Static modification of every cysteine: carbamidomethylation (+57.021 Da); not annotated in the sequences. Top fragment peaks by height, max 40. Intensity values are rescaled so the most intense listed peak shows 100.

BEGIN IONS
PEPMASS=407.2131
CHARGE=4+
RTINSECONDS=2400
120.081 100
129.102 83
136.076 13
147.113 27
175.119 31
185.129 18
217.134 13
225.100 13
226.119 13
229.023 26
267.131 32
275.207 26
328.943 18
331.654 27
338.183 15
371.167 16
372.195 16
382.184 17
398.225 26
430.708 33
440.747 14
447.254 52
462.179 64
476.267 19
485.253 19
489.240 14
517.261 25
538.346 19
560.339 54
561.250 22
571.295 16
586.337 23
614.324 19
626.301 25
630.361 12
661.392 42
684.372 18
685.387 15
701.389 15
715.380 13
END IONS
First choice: HSIFPALPHHGQER (prob. 99%)
Modified residues: none | Monoisotopic mass: 1624.8223 Da | Precursor mass error: +0.6 ppm | Intensity explained: 27% | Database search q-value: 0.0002 | Protein: E3 ubiquitin-protein ligase HECW1 (HECW1, Q76N89) | Protein positions: 238-251 | Order taken from the database: H1-S2, P5-L7, G11-E13
Fragment matches:
mz,ion
120.081,imm(F)
175.119,y1
225.100,b2
338.183,b3
382.184,y6++
430.708,y7++
485.253,b4
489.240,y4
571.295,y10++
626.301,y5
Probable co-eluting peptide: PFGCVTLGDKK [z=3] - y1 147.113, y2 275.207, y4 447.254, b4 462.179, y5 560.339, b5 561.250, y6 661.392

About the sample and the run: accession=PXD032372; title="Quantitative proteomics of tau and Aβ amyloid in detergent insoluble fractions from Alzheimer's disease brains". Source species: Homo sapiens. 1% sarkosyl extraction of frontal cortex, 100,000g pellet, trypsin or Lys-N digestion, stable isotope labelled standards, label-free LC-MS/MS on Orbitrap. Conditions of this sample: material: frontal cortex; clinical group: Alzheimer's disease. The protease here was trypsin. The instrument was Orbitrap Eclipse, and the fragmentation method was HCD.